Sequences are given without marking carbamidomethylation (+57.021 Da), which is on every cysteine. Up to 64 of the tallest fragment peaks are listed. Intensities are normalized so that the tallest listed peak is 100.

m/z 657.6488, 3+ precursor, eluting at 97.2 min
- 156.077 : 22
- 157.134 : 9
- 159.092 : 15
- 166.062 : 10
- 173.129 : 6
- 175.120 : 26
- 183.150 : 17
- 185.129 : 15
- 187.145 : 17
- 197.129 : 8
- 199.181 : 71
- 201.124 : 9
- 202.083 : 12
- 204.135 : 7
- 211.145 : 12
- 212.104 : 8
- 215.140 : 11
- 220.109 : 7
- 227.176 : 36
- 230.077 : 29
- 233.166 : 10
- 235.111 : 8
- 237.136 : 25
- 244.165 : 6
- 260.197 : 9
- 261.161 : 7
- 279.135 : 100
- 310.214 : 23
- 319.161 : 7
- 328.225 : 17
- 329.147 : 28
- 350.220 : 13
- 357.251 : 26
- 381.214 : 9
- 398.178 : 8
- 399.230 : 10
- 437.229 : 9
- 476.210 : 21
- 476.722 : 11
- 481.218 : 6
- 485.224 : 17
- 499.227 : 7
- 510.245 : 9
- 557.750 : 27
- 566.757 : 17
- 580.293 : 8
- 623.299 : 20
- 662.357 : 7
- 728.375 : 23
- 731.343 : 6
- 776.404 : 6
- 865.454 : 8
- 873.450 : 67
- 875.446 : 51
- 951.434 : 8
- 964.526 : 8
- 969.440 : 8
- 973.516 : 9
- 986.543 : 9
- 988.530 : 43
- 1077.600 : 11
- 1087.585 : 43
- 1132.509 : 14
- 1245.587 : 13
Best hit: RTHN[Deamidated]GESVSYLFSNVPY
Chance of being right: 65%
Lower-ranked matches: none of these, 35%
Observed mass: 1969.925 Da
Fragment assignments:
279.135  y2
485.224  b9^2
510.245  b4
557.750  b10-H2O^2
566.757  b10^2
623.299  b11^2
731.343  b13-H2O^2
951.434  b9-H2O
969.440  b9
1132.509  b10
1245.587  b11

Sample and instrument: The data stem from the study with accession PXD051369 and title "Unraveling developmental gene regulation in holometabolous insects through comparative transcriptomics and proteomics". Organism of origin: Bombyx mori. Sample details: material: whole animal; time: pupa, day 3 post-pupation; stage: pupa. The peptides come from proteins digested with trypsin. Precursors were fragmented using HCD; instrument: Orbitrap Exploris 480.